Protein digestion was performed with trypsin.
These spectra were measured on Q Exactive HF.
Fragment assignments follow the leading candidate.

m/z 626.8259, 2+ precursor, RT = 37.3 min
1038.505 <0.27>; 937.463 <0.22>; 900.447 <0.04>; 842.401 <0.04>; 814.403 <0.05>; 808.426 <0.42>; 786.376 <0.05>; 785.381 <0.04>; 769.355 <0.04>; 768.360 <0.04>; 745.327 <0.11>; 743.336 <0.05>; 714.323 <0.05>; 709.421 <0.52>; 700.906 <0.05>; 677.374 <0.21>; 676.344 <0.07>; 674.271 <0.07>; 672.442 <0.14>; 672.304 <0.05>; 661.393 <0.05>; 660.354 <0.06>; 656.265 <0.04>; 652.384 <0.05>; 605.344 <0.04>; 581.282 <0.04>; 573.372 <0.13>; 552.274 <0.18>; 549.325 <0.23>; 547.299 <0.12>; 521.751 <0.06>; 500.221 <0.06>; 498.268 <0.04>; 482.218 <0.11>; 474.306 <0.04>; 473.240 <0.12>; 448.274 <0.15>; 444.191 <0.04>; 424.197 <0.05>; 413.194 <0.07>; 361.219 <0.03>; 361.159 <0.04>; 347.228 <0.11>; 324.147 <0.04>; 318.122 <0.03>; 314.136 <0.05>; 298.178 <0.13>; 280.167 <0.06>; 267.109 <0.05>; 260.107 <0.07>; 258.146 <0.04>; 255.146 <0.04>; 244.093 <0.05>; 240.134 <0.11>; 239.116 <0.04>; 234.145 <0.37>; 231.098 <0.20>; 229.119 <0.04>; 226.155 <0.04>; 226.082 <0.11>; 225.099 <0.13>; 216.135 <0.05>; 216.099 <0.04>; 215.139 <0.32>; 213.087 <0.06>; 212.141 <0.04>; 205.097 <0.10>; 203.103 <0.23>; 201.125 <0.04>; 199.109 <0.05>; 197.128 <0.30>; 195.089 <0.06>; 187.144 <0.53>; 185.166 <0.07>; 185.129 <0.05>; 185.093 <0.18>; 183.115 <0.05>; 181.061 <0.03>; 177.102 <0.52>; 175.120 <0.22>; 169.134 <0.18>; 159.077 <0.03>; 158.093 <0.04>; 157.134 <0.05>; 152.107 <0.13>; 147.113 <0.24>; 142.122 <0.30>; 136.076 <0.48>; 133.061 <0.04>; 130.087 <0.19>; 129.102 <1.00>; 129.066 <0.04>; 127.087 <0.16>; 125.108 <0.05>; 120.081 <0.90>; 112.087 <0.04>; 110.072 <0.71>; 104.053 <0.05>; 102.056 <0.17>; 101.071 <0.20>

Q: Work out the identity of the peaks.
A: 129.10 = y1-H2O, 187.14 = a2, 808.43 = y7, 234.15 = y2, 215.14 = b2, 197.13 = b2-H2O, 1038.51 = y9, 147.11 = y1, 549.33 = y5, 937.46 = y8, 677.37 = y6, 101.07 = imm Q, 130.09 = y1-NH3, 102.06 = imm E, 448.27 = y4, 298.18 = b3-H2O, 347.23 = y3, 660.35 = y6-NH3, 216.14 = y2-H2O, 104.05 = imm M

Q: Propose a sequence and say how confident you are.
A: LTTEMQTTISK - 99%